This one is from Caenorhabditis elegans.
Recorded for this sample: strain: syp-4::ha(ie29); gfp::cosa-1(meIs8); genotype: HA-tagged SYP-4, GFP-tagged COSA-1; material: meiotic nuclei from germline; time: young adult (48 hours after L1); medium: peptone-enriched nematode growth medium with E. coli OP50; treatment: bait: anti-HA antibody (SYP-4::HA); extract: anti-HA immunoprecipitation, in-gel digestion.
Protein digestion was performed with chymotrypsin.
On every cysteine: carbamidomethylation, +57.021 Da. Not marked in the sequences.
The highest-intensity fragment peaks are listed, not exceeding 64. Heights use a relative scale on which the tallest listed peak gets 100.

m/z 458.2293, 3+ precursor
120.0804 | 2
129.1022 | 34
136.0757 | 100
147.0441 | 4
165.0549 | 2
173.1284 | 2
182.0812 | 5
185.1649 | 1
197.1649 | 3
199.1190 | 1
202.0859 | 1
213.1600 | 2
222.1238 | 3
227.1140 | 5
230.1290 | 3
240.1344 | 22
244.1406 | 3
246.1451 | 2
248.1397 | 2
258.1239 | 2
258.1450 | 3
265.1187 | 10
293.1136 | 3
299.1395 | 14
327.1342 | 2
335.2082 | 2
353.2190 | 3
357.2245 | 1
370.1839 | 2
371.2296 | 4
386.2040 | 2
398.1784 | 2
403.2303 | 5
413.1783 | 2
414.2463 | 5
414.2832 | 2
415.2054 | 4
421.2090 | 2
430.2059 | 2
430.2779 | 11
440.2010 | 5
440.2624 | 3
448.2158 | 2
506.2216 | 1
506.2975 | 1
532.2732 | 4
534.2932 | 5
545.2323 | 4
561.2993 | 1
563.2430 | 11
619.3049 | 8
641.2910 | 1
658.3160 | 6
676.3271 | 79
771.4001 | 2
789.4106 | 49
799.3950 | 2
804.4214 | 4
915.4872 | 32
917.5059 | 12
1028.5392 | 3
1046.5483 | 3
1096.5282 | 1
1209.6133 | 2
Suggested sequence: YYEKIGSERDL (0.99)
Modifications: none
Elemental formula: C61H93N15O21
Intensity explained: 66%
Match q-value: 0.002
Species: Caenorhabditis elegans
Observed mass: 1371.666 Da
Peak labels: 136.0757 [immonium Y], 676.3271 [y6], 789.4106 [y7], 240.1344 [int(EK-H2O)], 299.1395 [a2], 917.5059 [y8], 265.1187 [int(YE-CO)], 619.3049 [y5], 658.3160 [y6-H2O], 534.2932 [int(YEKI)], 403.2303 [y3], 532.2732 [y4], 371.2296 [int(EKI)], 293.1136 [int(YE)], 353.2190 [int(EKI-H2O)], 1028.5392 [y9-H2O], 1046.5483 [y9], 258.1450 [int(EK)], 771.4001 [y7-H2O], 430.2059 [int(GSER)], 1209.6133 [y10], 386.2040 [y3-NH3], 258.1239 [y4-NH3++], 421.2090 [b7++], 327.1342 [b2]